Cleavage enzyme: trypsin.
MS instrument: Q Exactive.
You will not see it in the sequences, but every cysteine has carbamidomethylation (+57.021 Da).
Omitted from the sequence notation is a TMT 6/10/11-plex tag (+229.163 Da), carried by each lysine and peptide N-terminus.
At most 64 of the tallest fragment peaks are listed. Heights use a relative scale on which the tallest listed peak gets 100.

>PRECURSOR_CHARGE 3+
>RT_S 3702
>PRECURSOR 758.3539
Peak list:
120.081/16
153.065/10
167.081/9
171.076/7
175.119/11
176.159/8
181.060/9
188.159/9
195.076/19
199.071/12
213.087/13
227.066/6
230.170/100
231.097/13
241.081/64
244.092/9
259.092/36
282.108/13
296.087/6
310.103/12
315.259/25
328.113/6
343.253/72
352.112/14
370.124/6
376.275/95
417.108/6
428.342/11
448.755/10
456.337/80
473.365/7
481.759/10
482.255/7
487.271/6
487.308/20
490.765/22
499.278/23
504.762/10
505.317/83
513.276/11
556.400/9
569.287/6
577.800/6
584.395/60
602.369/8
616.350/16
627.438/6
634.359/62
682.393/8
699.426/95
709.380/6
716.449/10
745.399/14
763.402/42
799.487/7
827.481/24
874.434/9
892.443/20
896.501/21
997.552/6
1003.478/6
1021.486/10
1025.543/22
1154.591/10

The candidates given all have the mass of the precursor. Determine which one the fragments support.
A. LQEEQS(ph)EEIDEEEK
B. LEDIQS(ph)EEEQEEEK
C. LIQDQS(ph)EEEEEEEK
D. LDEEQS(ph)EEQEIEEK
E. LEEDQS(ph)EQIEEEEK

Option C.

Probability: 99%
Fragment assignments: 230.17 is whole tag, 231.10 is internal EE-CO, 241.08 is internal EE-H2O, 244.09 is internal QD, 259.09 is internal EE, 315.26 is a1, 343.25 is b1, 376.28 is y1, 428.34 is a2, 456.34 is b2, 487.31 is y2-H2O, 505.32 is y2, 556.40 is a3, 584.40 is b3, 616.35 is y3-H2O, 634.36 is y3, 682.39 is b4-NH3, 699.43 is b4, 763.40 is y4, 799.49 is a5, 827.48 is b5, 874.43 is y5-H2O, 892.44 is y5, 896.50 is b6-H3PO4, 1003.48 is y6-H2O, 1021.49 is y6, 1025.54 is b7-H3PO4, 1154.59 is b8-H3PO4